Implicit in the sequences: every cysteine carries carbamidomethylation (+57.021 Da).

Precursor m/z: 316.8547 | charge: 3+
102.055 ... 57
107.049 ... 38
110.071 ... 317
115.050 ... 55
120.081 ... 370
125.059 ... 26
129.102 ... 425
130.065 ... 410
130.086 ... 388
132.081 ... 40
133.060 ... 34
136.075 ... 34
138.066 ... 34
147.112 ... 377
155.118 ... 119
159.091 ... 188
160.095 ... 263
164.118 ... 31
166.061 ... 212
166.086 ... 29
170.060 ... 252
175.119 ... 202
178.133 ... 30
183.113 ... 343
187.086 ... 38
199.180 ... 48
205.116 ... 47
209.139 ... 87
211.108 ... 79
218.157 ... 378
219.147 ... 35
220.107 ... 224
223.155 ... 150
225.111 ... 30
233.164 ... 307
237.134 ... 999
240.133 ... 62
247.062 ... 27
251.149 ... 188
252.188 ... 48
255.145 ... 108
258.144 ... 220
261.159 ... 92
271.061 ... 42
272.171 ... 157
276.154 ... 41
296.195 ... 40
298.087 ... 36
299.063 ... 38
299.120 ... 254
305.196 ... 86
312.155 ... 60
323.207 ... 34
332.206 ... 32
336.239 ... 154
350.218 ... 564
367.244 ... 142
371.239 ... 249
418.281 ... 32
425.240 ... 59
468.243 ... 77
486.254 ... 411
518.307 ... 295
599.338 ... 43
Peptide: VHIIN(-17.03)LEK
How sure: moderate, 75%
Close rivals: another sequence or form - very weak, 25%
Precursor neutral mass: 947.542 Da
Peak labels: 237.134 b2, 350.218 b3, 129.102 y1-H2O, 486.254 y4, 130.086 y1-NH3, 147.112 y1, 110.071 immonium H, 258.144 y2-H2O, 209.139 a2, 468.243 y4-H2O, 425.240 y7++, 102.055 immonium E, 599.338 y5, 276.154 y2, 332.206 b3-H2O

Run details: Protease: trypsin. Mass spectrometer Q Exactive HF, fragmentation HCD.